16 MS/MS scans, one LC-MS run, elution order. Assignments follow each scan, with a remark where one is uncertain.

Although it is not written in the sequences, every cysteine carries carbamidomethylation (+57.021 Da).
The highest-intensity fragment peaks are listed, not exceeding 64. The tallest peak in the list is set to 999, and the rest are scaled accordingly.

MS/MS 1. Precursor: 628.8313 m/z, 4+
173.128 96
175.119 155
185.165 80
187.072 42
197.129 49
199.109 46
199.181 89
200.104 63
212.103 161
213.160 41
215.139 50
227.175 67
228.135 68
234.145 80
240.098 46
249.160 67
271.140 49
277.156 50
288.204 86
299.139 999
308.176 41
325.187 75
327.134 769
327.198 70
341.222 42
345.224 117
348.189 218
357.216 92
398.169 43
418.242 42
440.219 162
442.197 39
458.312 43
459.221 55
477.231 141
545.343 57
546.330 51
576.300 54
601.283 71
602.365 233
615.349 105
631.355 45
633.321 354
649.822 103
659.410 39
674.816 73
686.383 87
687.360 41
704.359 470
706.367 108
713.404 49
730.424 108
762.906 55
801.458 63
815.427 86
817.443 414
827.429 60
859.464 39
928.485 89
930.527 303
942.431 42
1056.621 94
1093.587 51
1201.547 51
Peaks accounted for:
y1 175.119
y3 345.224
b3 357.216
y4 458.312
y5 545.343
y6 602.365
y7-17 713.404
y7 730.424
y8 859.464
Candidate sequences: {"KLDPAQSASRENLLEEQGSIAVR as its M+1 isotope": 0.90}
Calculated mass: 2510.3089 Da

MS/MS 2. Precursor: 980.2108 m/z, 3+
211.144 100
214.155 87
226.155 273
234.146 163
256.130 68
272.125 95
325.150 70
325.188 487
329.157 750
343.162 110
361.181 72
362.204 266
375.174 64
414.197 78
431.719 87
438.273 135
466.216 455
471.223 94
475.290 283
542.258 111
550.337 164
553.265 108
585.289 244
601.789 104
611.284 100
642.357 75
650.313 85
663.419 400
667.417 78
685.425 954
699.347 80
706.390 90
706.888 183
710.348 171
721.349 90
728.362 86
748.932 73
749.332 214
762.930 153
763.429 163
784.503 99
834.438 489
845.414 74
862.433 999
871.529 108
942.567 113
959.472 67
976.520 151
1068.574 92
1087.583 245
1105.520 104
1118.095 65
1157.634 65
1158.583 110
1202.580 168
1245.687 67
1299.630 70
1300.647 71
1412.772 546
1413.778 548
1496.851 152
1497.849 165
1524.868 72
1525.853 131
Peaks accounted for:
int(IP) 211.144
int(PK) 226.155
y2 234.146
int(PAS) 256.130
int(PVQ) 325.188
b3 329.157
int(PASS) 343.162
y4 362.204
b6^2 375.174
b7^2 431.719
int(PVQI) 438.273
b4 466.216
int(PASSQ) 471.223
y5 475.290
int(PASSQA) 542.258
int(PKPVQ) 550.337
b11^2 642.357
int(PKPVQI) 663.419
y7-18 667.417
y7 685.425
b12^2 706.390
y15^2 706.888
b13^2 762.930
y16^2 763.429
y8 784.503
a7 834.438
b7-17 845.414
b7 862.433
y9 871.529
y10 942.567
b8 959.472
b9 1087.583
b21-17^2 1118.095
y12 1157.634
y15 1412.772
y15 13C 1413.778
a13 1496.851
a13 13C 1497.849
b13 1524.868
y16 1525.853
Candidate sequences: {"RGDHPWIPKPVQIPASSQASVPILGASK as its M+2 isotope": 0.99}
Calculated mass: 2935.6032 Da | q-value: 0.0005

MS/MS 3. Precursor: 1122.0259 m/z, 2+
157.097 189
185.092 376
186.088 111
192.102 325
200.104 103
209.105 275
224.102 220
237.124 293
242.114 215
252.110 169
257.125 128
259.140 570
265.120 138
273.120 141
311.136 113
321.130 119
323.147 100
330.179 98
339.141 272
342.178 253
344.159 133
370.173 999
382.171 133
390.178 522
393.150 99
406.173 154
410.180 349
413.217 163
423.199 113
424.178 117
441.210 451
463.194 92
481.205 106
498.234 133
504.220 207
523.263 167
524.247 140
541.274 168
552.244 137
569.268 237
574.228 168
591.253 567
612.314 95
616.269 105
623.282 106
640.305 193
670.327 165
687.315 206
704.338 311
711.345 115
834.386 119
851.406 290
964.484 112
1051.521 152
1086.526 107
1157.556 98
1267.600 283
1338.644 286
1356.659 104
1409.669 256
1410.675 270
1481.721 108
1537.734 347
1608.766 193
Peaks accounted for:
int(AGA) 200.104
int(PSG-18) 224.102
a2 237.124
int(PSG) 242.114
int(GQA) 257.125
b2 265.120
int(SGQ) 273.120
int(SNH-18) 321.130
int(NHA) 323.147
int(SNH) 339.141
b3-18 344.159
int(PSGQ) 370.173
y3 390.178
int(SNHA) 410.180
int(PSGQA) 441.210
int(PSGQAG) 498.234
y4 504.220
y5-17 574.228
y5 591.253
b6-18 616.269
b7-18 687.315
y6 704.338
y7-17 834.386
y7 851.406
y8 964.484
y9 1051.521
y11 1267.600
y12 1338.644
y13 1409.669
y13 13C 1410.675
y15 1537.734
y16 1608.766
Candidate sequences: {"YTPSGQAGAAASESLFISNHAY as its M+1 isotope": 0.90}
Calculated mass: 2241.0338 Da

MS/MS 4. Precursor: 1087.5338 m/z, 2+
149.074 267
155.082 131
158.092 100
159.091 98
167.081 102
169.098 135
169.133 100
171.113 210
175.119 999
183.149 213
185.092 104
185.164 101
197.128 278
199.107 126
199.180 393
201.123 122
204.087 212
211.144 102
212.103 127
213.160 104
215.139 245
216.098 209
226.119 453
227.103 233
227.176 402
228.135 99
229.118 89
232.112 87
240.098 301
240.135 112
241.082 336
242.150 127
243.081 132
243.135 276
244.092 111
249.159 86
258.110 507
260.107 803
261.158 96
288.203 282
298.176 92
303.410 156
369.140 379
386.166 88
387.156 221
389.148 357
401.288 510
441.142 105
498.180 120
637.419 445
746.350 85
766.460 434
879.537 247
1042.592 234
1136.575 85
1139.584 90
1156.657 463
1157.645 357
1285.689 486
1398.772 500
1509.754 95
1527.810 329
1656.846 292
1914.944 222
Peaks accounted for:
y1-17 158.092
y1 175.119
int(VL-28) 185.164
int(LL-28) 199.180
int(VL) 213.160
int(EL-28) 215.139
int(EN-28) 216.098
int(LL) 227.176
a2 232.112
int(QE-18) 240.098
b2-17 243.081
int(EL) 243.135
int(EN) 244.092
int(QE) 258.110
b2 260.107
y2 288.203
int(QEQ) 386.166
b3 389.148
y3 401.288
y5 637.419
y6 766.460
y7 879.537
y8 1042.592
y9 1156.657
y10 1285.689
y11 1398.772
y12 1527.810
y13 1656.846
Candidate sequences: {"MQEQEELENYIEHVLLR as its M+1 isotope": 0.60, "MQEQ[+0.9840]EELENYIEHVLLR": 0.35}
Deamidation and a 13C precursor both add about 1 Da.

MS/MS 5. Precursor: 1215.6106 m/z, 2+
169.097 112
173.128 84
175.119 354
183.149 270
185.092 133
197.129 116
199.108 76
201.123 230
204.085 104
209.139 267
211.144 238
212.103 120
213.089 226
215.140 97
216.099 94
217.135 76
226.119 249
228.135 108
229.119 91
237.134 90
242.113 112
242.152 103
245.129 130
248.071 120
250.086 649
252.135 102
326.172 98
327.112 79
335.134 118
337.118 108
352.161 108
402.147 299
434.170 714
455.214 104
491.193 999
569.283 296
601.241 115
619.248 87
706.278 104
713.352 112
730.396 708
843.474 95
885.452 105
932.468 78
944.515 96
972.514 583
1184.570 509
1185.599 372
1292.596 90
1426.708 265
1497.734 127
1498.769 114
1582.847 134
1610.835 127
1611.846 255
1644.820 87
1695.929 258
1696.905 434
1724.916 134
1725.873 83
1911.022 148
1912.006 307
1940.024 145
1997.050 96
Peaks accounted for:
int(GPS) 242.113
y2 250.086
int(PDI) 326.172
y3 337.118
int(GPSC) 402.147
y4 434.170
int(DIEP) 455.214
y5 491.193
y6-18 601.241
y6 619.248
y7 706.278
b6-17 713.352
b6 730.396
b7 843.474
a8 944.515
b8 972.514
b12 1426.708
b13 1497.734
a14 1582.847
b14 1610.835
b14 13C 1611.846
Candidate sequences: {"RFPTIDIEPDIEALLSQGPSCA as its M+1 isotope": 0.99}
Calculated mass: 2428.1944 Da | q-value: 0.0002

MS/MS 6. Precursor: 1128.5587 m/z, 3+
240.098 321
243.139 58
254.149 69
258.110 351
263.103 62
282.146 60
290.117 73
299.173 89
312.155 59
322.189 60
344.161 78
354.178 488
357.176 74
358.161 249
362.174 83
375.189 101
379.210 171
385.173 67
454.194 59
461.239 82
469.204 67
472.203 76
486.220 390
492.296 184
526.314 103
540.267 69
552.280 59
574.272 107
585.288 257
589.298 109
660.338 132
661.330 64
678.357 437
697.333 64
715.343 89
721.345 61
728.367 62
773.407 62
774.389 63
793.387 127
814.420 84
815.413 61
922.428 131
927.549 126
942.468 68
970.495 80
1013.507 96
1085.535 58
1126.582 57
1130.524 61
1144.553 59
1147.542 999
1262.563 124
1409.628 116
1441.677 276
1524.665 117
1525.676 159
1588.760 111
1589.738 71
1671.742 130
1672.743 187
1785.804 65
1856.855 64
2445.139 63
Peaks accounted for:
b3 290.117
y4 526.314
y12^2 721.345
y6 728.367
y8 970.495
y9 1085.535
b10 1144.553
y12 1441.677
y13 1588.760
Candidate sequences: {"TGMLEELQLEPGVVQGLFPCVDELSDIHTR as its M+1 isotope": 0.75, "TGMLEELQLEPGVVQ[+0.9840]GLFPCVDELSDIHTR": 0.10}
Deamidation and a 13C precursor both add about 1 Da.

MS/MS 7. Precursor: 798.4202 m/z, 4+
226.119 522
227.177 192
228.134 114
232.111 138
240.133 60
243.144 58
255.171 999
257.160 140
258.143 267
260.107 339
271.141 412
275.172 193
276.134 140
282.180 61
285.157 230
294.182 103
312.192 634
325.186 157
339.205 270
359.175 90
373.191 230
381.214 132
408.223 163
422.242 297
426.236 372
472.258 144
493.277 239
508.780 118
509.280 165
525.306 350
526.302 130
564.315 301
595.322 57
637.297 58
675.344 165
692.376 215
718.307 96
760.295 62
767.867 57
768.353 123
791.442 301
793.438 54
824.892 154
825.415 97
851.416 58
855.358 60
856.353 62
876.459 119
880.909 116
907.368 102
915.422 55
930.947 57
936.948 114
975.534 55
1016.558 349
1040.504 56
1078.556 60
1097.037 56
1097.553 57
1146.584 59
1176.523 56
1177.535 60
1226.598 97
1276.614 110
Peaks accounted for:
b2 227.177
y2-18 257.160
y2-17 258.143
int(GNV) 271.141
y2 275.172
int(LGN) 285.157
int(VCV) 359.175
int(LVC) 373.191
b4-17 381.214
y3 422.242
int(VLVC) 472.258
y4 493.277
y5 564.315
y6-17 675.344
y6 692.376
y7 791.442
b23^3 876.459
Candidate sequences: {"LLGNVLVCVLAHHFGHDFNQQVQAAFQK": 0.40}

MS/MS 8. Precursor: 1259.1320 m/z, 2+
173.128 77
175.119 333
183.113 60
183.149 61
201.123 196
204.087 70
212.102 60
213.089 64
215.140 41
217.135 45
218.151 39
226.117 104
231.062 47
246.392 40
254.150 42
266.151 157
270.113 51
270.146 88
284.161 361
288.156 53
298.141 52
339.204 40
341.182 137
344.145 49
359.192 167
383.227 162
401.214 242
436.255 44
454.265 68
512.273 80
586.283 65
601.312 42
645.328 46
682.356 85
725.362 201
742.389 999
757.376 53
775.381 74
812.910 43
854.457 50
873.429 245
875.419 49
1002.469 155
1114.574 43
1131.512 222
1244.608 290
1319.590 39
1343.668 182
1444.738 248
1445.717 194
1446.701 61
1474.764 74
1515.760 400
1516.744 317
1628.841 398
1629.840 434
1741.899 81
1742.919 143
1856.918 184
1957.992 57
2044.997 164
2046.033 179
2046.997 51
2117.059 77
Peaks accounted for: none made
Candidate sequences: not identified

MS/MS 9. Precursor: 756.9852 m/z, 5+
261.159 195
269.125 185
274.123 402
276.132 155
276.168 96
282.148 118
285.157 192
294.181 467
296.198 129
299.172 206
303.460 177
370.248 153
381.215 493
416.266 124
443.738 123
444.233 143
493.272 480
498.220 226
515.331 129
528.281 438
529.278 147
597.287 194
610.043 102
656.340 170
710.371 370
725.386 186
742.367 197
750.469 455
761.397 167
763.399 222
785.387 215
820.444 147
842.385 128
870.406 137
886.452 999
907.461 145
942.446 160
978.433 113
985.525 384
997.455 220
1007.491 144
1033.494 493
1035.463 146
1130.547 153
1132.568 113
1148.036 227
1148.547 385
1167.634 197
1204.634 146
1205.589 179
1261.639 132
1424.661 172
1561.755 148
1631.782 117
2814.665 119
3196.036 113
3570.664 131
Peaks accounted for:
b2 261.159
int(LC) 274.123
int(QF) 276.132
y2-18 276.168
int(GVQ) 285.157
y2 294.181
int(VQA) 299.172
y3 381.215
b8^2 443.738
b9^2 493.272
int(PPSSE) 498.220
y4 528.281
int(PPSSEV) 597.287
y5 656.340
y6 785.387
b9 985.525
y16-17^2 997.455
y8 1033.494
y9 1132.568
y20^2 1148.036
y20^2 13C 1148.547
y11 1424.661
Candidate sequences: {"FLKPPSSEVLCILGAGVQAYSHYEVFTEQFSFK as its M+2 isotope": 0.85}
Calculated mass: 3777.8753 Da | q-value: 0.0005

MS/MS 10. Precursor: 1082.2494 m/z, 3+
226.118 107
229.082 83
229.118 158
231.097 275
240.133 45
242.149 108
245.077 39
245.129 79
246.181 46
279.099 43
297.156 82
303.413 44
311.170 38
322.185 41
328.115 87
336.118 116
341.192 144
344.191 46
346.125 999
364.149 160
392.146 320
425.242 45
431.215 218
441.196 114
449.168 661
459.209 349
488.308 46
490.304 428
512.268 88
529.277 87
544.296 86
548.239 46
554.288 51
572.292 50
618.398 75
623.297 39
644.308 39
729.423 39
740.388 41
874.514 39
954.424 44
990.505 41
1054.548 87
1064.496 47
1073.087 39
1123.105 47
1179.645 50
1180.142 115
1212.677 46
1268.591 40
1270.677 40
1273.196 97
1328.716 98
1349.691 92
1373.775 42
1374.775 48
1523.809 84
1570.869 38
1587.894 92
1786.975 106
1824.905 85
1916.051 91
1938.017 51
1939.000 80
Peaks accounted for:
int(DL) 229.118
b2 231.097
int(IQ) 242.149
int(ED) 245.077
int(PF) 245.129
y2 246.181
b3-18 328.115
b3 346.125
a4 431.215
b4-18 441.196
b4 459.209
y4 490.304
a5 544.296
b5-18 554.288
b5 572.292
y5 618.398
y6-17 729.423
y7 874.514
y19^2 1123.105
y20^2 1179.645
y20^2 13C 1180.142
y11 1373.775
y11 13C 1374.775
y13-17 1570.869
y13 1587.894
y16 1916.051
Candidate sequences: {"TEDLIQSVLTEVEAQTIEELKQQKPFVK as its M+1 isotope": 0.90, "TEDLIQ[+0.9840]SVLTEVEAQTIEELKQQKPFVK": 0.05}
Deamidation and a 13C precursor both add about 1 Da.
Calculated mass: 3242.7286 Da | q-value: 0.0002

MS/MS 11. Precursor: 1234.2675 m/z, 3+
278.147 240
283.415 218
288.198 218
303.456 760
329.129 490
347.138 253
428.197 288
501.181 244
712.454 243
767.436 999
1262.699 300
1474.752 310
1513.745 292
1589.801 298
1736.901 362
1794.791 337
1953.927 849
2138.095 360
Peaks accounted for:
b4-18 329.129
b4 347.138
b5-18 428.197
y6 767.436
y12 1474.752
y13 1589.801
Candidate sequences: {"GMGTVTFEQAIEAVQAISMFN[+0.9840]GQFLFDRPMHVK": 0.55}

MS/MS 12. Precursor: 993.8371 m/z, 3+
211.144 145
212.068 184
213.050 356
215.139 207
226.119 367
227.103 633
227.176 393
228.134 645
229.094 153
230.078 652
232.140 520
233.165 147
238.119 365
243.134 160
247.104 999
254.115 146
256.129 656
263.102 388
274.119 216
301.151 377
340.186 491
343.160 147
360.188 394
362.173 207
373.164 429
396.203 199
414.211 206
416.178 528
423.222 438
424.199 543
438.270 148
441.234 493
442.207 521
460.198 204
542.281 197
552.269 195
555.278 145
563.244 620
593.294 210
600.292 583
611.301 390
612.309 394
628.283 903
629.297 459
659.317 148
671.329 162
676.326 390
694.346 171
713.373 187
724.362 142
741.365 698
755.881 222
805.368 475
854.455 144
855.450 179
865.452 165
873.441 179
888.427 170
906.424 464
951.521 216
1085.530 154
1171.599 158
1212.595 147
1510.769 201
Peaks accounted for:
y2-18 229.094
y2-17 230.078
int(PAS-18) 238.119
y2 247.104
int(PAS) 256.129
b3 301.151
int(PEL) 340.186
y3-17 343.160
y3 360.188
int(VDF) 362.173
b4 416.178
int(LETP) 441.234
int(PASW) 442.207
int(SWW) 460.198
b5 563.244
int(PASWW) 628.283
b6 676.326
b7 805.368
b8 906.424
Candidate sequences: {"SNVDFLETPELTSTMLVPASWWILNN as its M+2 isotope": 0.90}
Calculated mass: 2976.4579 Da | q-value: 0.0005

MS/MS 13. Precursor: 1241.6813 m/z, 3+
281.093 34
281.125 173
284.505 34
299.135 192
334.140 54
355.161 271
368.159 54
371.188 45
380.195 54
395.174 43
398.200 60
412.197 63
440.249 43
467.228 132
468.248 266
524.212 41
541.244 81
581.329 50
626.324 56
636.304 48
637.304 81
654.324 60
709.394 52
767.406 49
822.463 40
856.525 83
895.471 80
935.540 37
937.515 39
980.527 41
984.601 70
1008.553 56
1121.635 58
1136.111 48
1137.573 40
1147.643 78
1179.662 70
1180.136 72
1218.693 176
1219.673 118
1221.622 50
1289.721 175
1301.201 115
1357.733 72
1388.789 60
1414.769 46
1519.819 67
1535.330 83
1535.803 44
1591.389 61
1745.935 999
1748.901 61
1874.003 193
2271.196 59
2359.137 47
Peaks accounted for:
int(SPN-18) 281.125
int(SPN) 299.135
int(PQE) 355.161
b3-17 395.174
int(VSPN) 398.200
b3 412.197
int(PQEL) 468.248
b4-17 524.212
b4 541.244
int(PQELL) 581.329
b5-18 636.304
b5-17 637.304
b5 654.324
b6 767.406
y8 856.525
b7 895.471
y17^2 937.515
b18-17^2 980.527
b8 1008.553
b9 1121.635
y21^2 1136.111
y10 1147.643
y11 1218.693
y12 1289.721
y25^2 1301.201
y26^2 1357.733
y13 1388.789
y14 1519.819
y30^2 1591.389
y16 1745.935
y17 1874.003
y21 2271.196
Candidate sequences: {"WPQELLQLLGSVSPNSVKPEMVAAYQGVLVELAR as its M+1 isotope": 0.99}
Calculated mass: 3720.9913 Da | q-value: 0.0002

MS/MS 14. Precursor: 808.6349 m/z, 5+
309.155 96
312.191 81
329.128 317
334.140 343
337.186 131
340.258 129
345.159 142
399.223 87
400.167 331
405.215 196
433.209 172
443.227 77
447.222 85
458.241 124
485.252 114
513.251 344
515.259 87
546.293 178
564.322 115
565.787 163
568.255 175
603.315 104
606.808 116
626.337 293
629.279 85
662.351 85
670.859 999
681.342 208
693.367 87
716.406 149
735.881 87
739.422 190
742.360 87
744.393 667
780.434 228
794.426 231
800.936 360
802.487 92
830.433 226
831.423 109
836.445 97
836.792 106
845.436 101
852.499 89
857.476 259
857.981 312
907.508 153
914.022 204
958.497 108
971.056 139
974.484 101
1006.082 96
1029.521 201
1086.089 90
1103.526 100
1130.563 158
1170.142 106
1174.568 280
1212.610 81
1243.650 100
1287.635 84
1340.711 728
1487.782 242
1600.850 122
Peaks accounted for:
int(PLT) 312.191
int(PAC) 329.128
b3 334.140
int(PAPA) 337.186
int(LLL) 340.258
int(CAL) 345.159
int(ADVL) 399.223
int(APAC) 400.167
a4 405.215
b4 433.209
int(CALL) 458.241
int(PACAL) 513.251
y8^2 515.259
b5 546.293
y4 564.322
y9^2 565.787
int(PAPACA) 568.255
b6 603.315
int(PACALL) 626.337
y11-17^2 662.351
y11^2 670.859
y5 693.367
b7 716.406
y12-17^2 735.881
y12^2 744.393
y20^3 780.434
y13^2 800.936
y6 830.433
y22^3 836.445
b8 845.436
y14^2 857.476
y14^2 13C 857.981
y15^2 914.022
y7 958.497
b9 974.484
y17^2 1006.082
y8 1029.521
y18^2 1086.089
b10 1103.526
y9 1130.563
y20^2 1170.142
b11 1174.568
y10 1243.650
b12 1287.635
y11 1340.711
y12 1487.782
y13 1600.850
Candidate sequences: {"FADVLGLEEEALGSVPAPACALLLLFPLTAQHENFRK as its M+2 isotope": 0.99}
Calculated mass: 4036.1132 Da | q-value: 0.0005

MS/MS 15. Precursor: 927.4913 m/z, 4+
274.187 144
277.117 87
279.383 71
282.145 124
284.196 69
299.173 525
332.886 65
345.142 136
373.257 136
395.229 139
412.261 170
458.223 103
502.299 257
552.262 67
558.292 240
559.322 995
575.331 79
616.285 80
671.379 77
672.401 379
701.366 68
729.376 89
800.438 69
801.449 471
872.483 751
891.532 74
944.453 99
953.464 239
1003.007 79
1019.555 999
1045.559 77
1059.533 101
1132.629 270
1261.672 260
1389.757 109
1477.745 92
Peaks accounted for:
y2 274.187
b3-17 282.145
int(AVL) 284.196
b3 299.173
int(SQE) 345.142
y3 373.257
b4-17 395.229
b4 412.261
y4 502.299
b5-17 558.292
y5 559.322
y6 672.401
y7 801.449
y8 872.483
b18-17^2 944.453
y9 1019.555
y10 1132.629
y11 1261.672
y13 1389.757
Candidate sequences: {"QAVLYVDSQEAALKESGDVLLSGAEIFAELGEVVR as its M+1 isotope": 0.50, "QAVLYVDSQ[+0.9840]EAALKESGDVLLSGAEIFAELGEVVR": 0.30}
Deamidation and a 13C precursor both add about 1 Da.

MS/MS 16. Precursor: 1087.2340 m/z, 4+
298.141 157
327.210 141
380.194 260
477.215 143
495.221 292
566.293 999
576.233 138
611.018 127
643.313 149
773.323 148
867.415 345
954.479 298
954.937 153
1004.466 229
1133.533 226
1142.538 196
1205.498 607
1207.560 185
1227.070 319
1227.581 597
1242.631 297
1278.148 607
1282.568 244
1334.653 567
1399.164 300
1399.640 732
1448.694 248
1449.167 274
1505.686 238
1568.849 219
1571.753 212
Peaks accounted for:
b3 380.194
b4-18 477.215
b4 495.221
y4 566.293
b6 773.323
y7 867.415
y15^2 954.479
y8 1004.466
y9 1133.533
b10 1205.498
y20^2 1227.070
y20^2 13C 1227.581
y21-18^2 1282.568
y23^2 1399.640
y24^2 1449.167
y25^2 1505.686
Candidate sequences: {"ELHDMFVDM[+15.9949]AMLVESQ[+0.9840]GEMIDRIEYNVEHSVDYVER": 0.45, "ELHDM[+15.9949]FVDMAMLVESQ[+0.9840]GEMIDRIEYNVEHSVDYVER": 0.15, "ELHDMFVDM[+15.9949]AMLVESQGEMIDRIEYN[+0.9840]VEHSVDYVER": 0.10, "ELHDMFVDMAM[+15.9949]LVESQ[+0.9840]GEMIDRIEYNVEHSVDYVER": 0.05}
Same sequence; the site is what is uncertain.

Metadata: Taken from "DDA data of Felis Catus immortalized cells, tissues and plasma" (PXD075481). The sample was obtained from Felis catus. Sample details: material: brain tissue; health: healthy. The sample was digested using trypsin. Instrument: Q Exactive HF; fragmentation: HCD.